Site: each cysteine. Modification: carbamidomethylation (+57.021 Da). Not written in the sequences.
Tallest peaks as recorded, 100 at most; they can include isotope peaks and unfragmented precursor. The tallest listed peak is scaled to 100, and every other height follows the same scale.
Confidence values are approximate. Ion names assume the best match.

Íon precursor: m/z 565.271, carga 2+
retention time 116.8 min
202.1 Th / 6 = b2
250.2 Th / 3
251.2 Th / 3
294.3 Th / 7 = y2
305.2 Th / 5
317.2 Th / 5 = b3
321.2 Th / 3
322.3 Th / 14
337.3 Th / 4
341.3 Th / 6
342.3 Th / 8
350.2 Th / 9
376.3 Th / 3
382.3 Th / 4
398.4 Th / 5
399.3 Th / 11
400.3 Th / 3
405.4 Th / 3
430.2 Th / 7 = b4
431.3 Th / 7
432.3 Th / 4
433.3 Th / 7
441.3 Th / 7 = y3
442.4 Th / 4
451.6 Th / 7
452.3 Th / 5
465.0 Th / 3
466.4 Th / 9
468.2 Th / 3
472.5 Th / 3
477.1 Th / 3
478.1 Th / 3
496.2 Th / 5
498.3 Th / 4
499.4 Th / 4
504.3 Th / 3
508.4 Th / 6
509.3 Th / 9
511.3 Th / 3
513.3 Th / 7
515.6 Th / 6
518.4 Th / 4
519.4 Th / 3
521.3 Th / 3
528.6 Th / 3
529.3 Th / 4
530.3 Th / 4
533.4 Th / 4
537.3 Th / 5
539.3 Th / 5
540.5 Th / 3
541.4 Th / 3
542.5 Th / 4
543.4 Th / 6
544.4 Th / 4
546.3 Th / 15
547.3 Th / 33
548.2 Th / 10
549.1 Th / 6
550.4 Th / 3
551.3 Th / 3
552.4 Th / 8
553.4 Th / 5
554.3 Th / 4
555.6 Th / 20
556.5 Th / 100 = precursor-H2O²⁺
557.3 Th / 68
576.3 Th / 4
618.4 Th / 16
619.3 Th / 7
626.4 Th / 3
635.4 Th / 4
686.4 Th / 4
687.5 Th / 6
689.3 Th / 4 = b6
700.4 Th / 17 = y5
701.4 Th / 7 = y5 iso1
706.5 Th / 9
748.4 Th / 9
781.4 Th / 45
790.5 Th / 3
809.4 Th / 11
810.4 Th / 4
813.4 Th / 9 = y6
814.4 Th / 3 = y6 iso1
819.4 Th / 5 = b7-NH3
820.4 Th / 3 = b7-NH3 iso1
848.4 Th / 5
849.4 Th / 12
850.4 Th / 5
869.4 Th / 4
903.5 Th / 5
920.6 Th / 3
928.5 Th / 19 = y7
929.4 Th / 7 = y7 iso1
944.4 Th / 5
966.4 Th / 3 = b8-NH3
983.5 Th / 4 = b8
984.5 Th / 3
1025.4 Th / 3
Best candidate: NSDLMQFFK
How sure: very strong
Modified residues: none; Chemical formula: C51H76N12O15S; Monoisotopic mass: 1128.5274 Da; Residues whose order the peaks leave open: N1-S2, M5-Q6

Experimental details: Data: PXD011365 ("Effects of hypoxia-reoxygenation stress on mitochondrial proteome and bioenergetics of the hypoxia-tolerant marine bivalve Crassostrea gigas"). The sample was prepared from Magallana gigas. Experimental condition: material: gill mitochondria; extract: phosphoprotein-enriched mitochondrial proteins. The sample was digested using trypsin. Frag. method: CID. Fragment tolerance: 0.5 m/z.